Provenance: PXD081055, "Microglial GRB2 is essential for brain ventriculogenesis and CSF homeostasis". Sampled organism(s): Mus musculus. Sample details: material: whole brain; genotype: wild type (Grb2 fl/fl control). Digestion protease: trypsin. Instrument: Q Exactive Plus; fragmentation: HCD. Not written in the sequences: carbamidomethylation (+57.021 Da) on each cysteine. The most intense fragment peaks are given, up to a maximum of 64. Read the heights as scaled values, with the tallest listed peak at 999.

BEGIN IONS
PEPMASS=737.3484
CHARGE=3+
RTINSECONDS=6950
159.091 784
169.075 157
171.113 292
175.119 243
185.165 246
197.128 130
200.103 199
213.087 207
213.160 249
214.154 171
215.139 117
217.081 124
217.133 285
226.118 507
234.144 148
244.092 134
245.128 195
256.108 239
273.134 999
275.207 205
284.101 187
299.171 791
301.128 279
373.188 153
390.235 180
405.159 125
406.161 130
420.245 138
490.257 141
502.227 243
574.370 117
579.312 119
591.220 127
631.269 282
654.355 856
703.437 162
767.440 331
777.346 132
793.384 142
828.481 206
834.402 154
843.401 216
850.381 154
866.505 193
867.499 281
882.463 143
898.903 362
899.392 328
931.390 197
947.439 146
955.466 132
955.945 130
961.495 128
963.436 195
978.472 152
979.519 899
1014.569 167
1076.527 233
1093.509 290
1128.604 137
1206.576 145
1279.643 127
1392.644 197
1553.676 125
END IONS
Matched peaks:
159.091 → imm(W)
273.134 → a2
284.101 → b2-NH3
301.128 → b2
373.188 → int PQF
406.161 → int FEE
420.245 → y4
490.257 → y9 2+
502.227 → int PQFE
631.269 → int PQFEE
654.355 → y6
767.440 → y7
882.463 → y8
931.390 → b7
955.466 → y16 2+
961.495 → y9-H2O
979.519 → y9
1076.527 → y10-NH3
1279.643 → y11
Plausible peptides:
- NWPQFEEWNPDLPHTTAK, fairly confident, 90%
Modified residues: none
Precursor mass error: +0.2 ppm
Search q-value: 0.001
Protein: Protein kinase C and casein kinase substrate in neurons protein 1 (Pacsin1, Q61644)
Protein positions: 295-312
Species: Mus musculus
Peptide ends: one end was not made by the enzyme